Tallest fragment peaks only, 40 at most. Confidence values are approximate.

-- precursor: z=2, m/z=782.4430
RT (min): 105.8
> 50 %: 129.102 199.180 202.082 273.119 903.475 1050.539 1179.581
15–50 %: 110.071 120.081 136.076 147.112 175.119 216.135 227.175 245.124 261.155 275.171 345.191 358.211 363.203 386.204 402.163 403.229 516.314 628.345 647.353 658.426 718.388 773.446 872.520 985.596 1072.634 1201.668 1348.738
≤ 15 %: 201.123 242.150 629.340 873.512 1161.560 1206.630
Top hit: SKFESLVDELIKR (confidence 99%)
PTMs: none
Formula: C70H118N18O22
Mass error: +3.0 ppm
Intensity explained: 29%
Backbone bonds with an ion: 8 of 12
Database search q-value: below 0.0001
Observed mass: 1562.871 Da
Stretches of unproven order: S1-K2, E9-K12
Peak identities: 175.119 = y(1); 658.426 = y(5); 773.446 = y(6); 872.520 = y(7); 985.596 = y(8); 1072.634 = y(9); 1201.668 = y(10); 1348.738 = y(11); 216.135 = b(2); 363.203 = b(3); 345.191 = b(3)-H2O; 120.081 = imm. F
Likely co-fragmented peptide: SGGAIEFGQAMLQAGK/2 at m/z 782.89, with 147.112 = y(1); 202.082 = b(3); 273.119 = b(4); 275.171 = y(3); 386.204 = b(5); 403.229 = y(4); 516.314 = y(5); 647.353 = y(6); 718.388 = y(7); 903.475 = y(9); 1050.539 = y(10); 1179.581 = y(11)

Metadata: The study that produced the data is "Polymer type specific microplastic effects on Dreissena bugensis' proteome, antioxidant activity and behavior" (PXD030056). Sample origin: Dreissena rostriformis bugensis. Experimental condition: material: digestive gland. Proteolysis was carried out with trypsin. For these measurements the instrument was Q Exactive HF-X.